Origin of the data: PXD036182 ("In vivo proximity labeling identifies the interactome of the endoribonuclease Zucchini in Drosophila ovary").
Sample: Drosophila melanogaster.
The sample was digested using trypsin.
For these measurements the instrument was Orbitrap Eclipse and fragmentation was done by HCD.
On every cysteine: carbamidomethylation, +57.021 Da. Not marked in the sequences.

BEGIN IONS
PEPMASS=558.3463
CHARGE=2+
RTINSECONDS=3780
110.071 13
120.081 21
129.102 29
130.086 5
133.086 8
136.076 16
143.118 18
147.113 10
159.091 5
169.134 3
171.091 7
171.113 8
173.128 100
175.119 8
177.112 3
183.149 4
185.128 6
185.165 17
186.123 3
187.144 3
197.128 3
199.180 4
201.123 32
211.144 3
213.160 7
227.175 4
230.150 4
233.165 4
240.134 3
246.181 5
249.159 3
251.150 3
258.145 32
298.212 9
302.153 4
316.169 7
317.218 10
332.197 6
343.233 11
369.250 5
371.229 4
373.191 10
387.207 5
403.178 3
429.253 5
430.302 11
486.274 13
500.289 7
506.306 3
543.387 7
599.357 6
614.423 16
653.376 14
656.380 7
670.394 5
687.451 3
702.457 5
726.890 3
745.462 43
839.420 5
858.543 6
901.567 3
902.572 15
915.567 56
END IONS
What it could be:
* SLGIMAIIAVK | high, 99%
Formula: C51H94N12O13S | Monoisotopic mass: 1114.6784 Da | Explained intensity: 66% | Bonds covered: 9 of 10 | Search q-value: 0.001 | Protein: ATP synthase subunit b, mitochondrial (ATPsynB, Q94516) | Location: 94-104 | Taxon: Drosophila melanogaster | Neutral mass: 1114.678 Da | Order not fixed by the main ion series: S1-L2
Interpreted peaks: y1 = 147.113; y2 = 246.181; y3 = 317.218; y4 = 430.302; y5 = 543.387; y6 = 614.423; y7 = 745.462; y8 = 858.543; y9 = 915.567; b2 = 201.123; b3 = 258.145; b4 = 371.229; y1-H2O = 129.102; y1-NH3 = 130.086; b3-H2O = 240.134; a2 = 173.128; a3 = 230.150; a4 = 343.233; internal-LG-CO = 143.118; internal-LG = 171.113; internal-AI = 185.128; internal-II-CO = 199.180; internal-II = 227.175; internal-AII = 298.212; internal-GIM = 302.153; internal-IMA = 316.169; internal-AIIA = 369.250; internal-GIMA = 373.191; internal-IMAI = 429.253